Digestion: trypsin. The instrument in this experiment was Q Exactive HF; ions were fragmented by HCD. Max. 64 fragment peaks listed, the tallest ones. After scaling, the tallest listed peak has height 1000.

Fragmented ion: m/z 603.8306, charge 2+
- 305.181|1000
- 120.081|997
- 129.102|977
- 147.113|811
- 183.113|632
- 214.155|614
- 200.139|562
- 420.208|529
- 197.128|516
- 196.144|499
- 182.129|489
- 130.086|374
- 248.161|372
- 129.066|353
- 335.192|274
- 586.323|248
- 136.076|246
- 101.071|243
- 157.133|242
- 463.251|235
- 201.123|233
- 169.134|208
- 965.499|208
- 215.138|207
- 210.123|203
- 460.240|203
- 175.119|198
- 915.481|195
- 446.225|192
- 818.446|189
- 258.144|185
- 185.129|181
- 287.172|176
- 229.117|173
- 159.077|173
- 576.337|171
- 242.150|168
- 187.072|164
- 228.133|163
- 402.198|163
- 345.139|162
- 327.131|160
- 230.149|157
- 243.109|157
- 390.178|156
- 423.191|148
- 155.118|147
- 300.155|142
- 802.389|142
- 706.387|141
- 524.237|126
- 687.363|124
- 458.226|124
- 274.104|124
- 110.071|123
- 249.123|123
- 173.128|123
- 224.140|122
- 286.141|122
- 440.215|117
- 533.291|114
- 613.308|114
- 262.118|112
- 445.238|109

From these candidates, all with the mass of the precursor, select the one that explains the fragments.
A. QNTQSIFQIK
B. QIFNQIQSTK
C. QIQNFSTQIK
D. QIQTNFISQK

B: QIFNQIQSTK.

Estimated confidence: almost certain, 99%
Fragment matches:
mz,ion
120.081,Imm-F
129.102,y1-H2O
147.113,y1
214.155,a2
130.086,y1-NH3
248.161,y2
335.192,y3
101.071,a1
463.251,y4
965.499,y8
446.225,y4-NH3
818.446,y7
576.337,y5
242.150,b2
230.149,y2-H2O
390.178,internal-FNQ
687.363,y6-NH3
224.140,b2-H2O
613.308,b5-H2O
445.238,y4-H2O